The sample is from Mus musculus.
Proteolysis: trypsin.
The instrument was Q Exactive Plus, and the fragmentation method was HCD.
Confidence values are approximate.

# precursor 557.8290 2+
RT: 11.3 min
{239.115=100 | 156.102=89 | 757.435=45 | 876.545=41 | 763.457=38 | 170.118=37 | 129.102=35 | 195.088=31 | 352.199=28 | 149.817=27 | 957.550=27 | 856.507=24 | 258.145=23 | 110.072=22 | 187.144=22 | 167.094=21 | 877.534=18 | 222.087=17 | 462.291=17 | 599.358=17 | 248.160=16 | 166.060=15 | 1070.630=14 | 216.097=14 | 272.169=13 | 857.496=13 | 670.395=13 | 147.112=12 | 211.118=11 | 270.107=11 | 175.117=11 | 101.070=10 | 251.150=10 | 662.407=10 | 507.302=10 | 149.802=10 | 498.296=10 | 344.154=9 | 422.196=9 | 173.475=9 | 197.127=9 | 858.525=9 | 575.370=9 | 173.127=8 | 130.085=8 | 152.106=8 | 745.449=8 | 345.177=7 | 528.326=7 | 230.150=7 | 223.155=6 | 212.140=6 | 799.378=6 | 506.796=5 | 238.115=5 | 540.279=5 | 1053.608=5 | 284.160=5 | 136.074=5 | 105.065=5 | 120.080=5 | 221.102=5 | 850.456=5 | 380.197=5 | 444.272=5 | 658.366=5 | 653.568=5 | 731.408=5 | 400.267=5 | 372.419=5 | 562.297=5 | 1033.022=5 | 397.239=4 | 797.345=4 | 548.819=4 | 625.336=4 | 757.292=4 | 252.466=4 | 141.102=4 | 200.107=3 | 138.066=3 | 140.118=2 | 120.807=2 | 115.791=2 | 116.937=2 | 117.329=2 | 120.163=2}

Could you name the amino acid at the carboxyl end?
It is lysine (K).

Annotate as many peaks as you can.
  147.11 y1 +K
  248.16 y2 +T
  462.29 y3 +K(hib)
  575.37 y4 +L
  662.41 y5 +S
  763.46 y6 +T
  876.55 y7 +L
  507.30 y8^2+ +H
  239.12 b2 +TH
  352.20 b3 +L
  540.28 b5 +TS
  129.10 y1-H2O
  130.09 y1-NH3
  230.15 y2-H2O
  745.45 y6-H2O
  858.53 y7-H2O
  498.30 y8-H2O^2+
  221.10 b2-H2O
  850.46 b7-NH3
  211.12 a2
  548.82 precursor-H2O^2+
  110.07 H immonium

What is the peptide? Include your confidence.
THLTSLK(hib)TK
Certainty: very likely
Also possible: -

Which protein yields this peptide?
Translin (Tsn, Q62348), residues 70 to 78.

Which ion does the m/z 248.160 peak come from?
m/z 248.160 is due to y2, that is, the last 2 residues (TK), charge 1+.

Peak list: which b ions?
b2, b3 and b5.

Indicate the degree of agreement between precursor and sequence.
Referenced to the computed m/z of 557.8270, the error is +3.7 ppm.